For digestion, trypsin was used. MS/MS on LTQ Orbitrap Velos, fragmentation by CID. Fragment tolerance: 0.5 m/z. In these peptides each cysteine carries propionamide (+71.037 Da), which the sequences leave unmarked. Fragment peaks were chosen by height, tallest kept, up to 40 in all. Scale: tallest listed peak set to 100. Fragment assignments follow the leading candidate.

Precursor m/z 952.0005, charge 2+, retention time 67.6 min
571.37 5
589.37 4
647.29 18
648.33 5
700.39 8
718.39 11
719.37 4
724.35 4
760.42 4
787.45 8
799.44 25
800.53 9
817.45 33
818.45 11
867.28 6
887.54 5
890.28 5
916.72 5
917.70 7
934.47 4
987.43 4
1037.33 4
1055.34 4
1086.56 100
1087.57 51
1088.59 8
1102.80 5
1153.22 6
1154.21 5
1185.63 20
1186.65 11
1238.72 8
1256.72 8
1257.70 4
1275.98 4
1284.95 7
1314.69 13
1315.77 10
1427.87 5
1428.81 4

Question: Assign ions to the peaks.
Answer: y9 (1086.56), y9+i (1087.57), b8 (817.45), b8-H2O (799.44), y10 (1185.63), y5 (647.29), y11 (1314.69), y10+i (1186.65), b8+i (818.45), b7 (718.39), y11+i (1315.77), b8-H2O+i (800.53), b7-H2O (700.39), b12-H2O (1238.72), b12 (1256.72), y5+i (648.33), b6-H2O (571.37), y12 (1427.87), y6 (760.42), y12+i (1428.81), b12+i (1257.70), b7+i (719.37), b6 (589.37)

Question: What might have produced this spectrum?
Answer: VATGFLEVPQTIGQEWK
Confidence in the match: almost certain
Alternative assignments: none close

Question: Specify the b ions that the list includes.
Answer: b6, b7, b8 and b12.

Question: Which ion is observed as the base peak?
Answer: The ion y9 accounts for m/z 1086.56: the last 9 residues (PQTIGQEWK), charge 1+.

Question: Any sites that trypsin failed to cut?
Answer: The peptide contains none.